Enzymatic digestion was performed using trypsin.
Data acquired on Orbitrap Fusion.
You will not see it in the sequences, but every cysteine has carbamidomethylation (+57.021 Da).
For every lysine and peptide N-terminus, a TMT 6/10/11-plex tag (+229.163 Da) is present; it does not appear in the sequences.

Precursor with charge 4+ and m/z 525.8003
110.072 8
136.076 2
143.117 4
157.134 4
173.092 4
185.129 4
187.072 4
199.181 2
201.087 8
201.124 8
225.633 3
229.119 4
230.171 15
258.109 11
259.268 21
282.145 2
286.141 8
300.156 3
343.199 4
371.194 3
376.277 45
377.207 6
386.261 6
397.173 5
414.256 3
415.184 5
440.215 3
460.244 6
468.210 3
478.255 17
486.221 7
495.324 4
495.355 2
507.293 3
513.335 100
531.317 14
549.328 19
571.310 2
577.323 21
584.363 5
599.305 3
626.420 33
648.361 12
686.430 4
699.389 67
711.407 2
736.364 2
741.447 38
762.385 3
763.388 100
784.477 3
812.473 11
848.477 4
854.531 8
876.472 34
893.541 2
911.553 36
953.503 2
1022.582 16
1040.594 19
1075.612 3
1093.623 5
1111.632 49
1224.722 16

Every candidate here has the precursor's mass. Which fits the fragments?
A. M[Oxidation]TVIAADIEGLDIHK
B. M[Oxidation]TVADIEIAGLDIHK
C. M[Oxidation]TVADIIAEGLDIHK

C.

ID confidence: near certain, 99%
Fragment assignments: 110.072 (imm. H), 157.134 (int. IA-CO), 173.092 (int. AE-CO), 185.129 (int. IA), 187.072 (int. AD), 201.087 (int. AE), 201.124 (int. TV), 229.119 (int. DI), 230.171 (whole tag), 258.109 (int. AEG), 286.141 (int. VAD), 300.156 (int. ADI), 371.194 (int. IAEG), 376.277 (y1), 377.207 (b1), 414.256 (b2-CH4SO), 415.184 (int. EGLD), 460.244 (b2-H2O), 478.255 (b2), 495.324 (y2-H2O), 513.335 (y2), 549.328 (a3), 577.323 (b3), 584.363 (b4-CH4SO), 626.420 (y3), 648.361 (b4), 699.389 (b5-CH4SO), 741.447 (y4), 763.388 (b5), 812.473 (b6-CH4SO), 848.477 (a6), 854.531 (y5), 876.472 (b6), 893.541 (y6-H2O), 911.553 (y6), 1022.582 (y7-H2O), 1040.594 (y7), 1093.623 (y8-H2O), 1111.632 (y8), 1224.722 (y9)